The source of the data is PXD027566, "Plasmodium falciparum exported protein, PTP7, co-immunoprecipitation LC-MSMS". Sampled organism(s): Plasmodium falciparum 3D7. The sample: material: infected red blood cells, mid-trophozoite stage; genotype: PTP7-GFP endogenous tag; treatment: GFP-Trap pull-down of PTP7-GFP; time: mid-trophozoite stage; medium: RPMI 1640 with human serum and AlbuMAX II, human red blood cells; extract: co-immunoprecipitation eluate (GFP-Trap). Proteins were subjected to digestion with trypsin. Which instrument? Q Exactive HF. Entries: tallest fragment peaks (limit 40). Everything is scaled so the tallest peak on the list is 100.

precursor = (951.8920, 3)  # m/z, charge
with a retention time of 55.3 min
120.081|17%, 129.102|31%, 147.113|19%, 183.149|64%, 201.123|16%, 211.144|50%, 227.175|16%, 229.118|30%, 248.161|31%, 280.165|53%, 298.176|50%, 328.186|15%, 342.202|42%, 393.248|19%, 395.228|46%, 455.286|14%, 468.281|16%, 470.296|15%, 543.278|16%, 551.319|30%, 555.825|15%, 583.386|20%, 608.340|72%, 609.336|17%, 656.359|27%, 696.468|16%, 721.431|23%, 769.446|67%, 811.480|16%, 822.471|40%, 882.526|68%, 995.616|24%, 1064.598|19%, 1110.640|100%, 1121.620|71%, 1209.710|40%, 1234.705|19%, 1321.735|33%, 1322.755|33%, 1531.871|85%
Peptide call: GEIKDLLLLDVIPLSLGIETLGGVFTK
Reliability: 99%
Mods: none; Monoisotopic mass: 2852.6514 Da; Mass error: +1.0 ppm; Bond coverage: 19 of 26; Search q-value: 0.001; Protein match: Heat shock protein 70 (PF3D7_1134000, Q8II24); Position in protein: 418-444; Precursor neutral mass: 2852.654 Da; Stretches of unproven order: G1-D5, P13-L14, I18-E19, G23-V24
Ion assignments: 120.08 imm F | 129.10 y1-H2O | 147.11 y1 | 183.15 IP-CO internal | 201.12 LS internal | 211.14 IP internal | 227.18 LL internal | 229.12 DL internal | 248.16 y2 | 280.17 PLS-H2O internal | 298.18 PLS internal | 328.19 LDV internal | 342.20 DLL internal | 395.23 y3 | 455.29 DLLL internal | 468.28 PLSLG internal | 470.30 IKDL internal | 543.28 b5 | 551.32 y5 | 555.83 b10++ | 608.34 y6 | 656.36 b6 | 721.43 y7 | 769.45 b7 | 822.47 y8 | 882.53 b8 | 995.62 b9 | 1064.60 y10 | 1110.64 b10 | 1121.62 y11 | 1209.71 b11 | 1234.71 y12 | 1321.74 y13 | 1531.87 y15